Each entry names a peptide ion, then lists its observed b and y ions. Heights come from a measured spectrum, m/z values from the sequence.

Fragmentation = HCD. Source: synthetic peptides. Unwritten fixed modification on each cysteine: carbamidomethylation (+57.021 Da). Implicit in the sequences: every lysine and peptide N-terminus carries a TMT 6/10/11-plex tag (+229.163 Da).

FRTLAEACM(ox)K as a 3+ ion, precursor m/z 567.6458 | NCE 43
267.173 20 b2(2+)
317.697 16 b3(2+)
342.175 4 y3(2+)
374.239 11 b4(2+)
376.276 80 y1
377.239 10 b1
409.758 20 b5(2+)
474.279 100 b6(2+)
509.798 26 b7(2+)
523.311 11 y2
533.340 6 b2
589.813 23 b8(2+)
634.387 4 b3
683.342 4 y3
747.471 7 b4
818.509 6 b5
947.551 27 b6
1018.588 11 b7
1324.691 8 y9

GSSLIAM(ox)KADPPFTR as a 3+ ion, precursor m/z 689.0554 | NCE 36
175.119 5 y1
287.192 1 b1
374.224 2 b2
461.256 5 b3
520.288 2 y4
574.340 7 b4
617.341 100 y5
667.399 2 b9(2+)
687.424 5 b5
724.913 15 b10(2+)
758.461 3 b6

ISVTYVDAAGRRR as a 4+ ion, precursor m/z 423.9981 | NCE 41
175.119 66 y1
331.220 3 y2
343.254 50 b1
343.712 33 y6(2+)
401.226 24 y7(2+)
430.286 100 b2
450.760 18 y8(2+)
529.355 38 b3
532.291 12 y9(2+)
582.815 3 y10(2+)
630.402 23 b4